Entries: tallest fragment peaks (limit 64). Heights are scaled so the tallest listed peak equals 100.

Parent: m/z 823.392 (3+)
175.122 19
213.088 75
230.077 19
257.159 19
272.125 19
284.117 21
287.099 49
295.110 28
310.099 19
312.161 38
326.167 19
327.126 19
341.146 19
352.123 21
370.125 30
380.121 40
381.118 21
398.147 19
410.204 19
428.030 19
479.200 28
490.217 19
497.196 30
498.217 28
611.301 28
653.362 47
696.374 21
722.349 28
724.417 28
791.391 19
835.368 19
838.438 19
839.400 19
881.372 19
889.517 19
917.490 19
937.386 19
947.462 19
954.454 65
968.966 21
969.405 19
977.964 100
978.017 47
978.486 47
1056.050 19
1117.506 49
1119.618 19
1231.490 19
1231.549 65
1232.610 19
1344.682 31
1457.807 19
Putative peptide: DNGAGVPDVGELLNYDADNVQHR 90%
Elemental formula: C103H158N32O39
Theoretical neutral mass: 2467.1364 Da
Bonds covered: 8 of 22
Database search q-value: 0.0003
From protein: DNA replication terminus site-binding protein (tus, P58384)
Location: 266-288
Taxon: Escherichia coli
Neutral mass: 2467.154 Da
Annotated peaks: 175.122 y1, 230.077 b2, 272.125 DVG internal, 287.099 b3, 497.196 b6-NH3, 498.217 PDVGE internal, 611.301 PDVGEL internal, 839.400 y7, 954.454 y8, 968.966 y17-H2O 2+, 977.964 y17 2+, 1117.506 y9, 1231.549 y10

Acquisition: This one is from Escherichia coli. Experimental condition: extract: phosphopeptide enrichment. The peptides come from proteins digested with trypsin. The instrument in this experiment was TripleTOF 5600.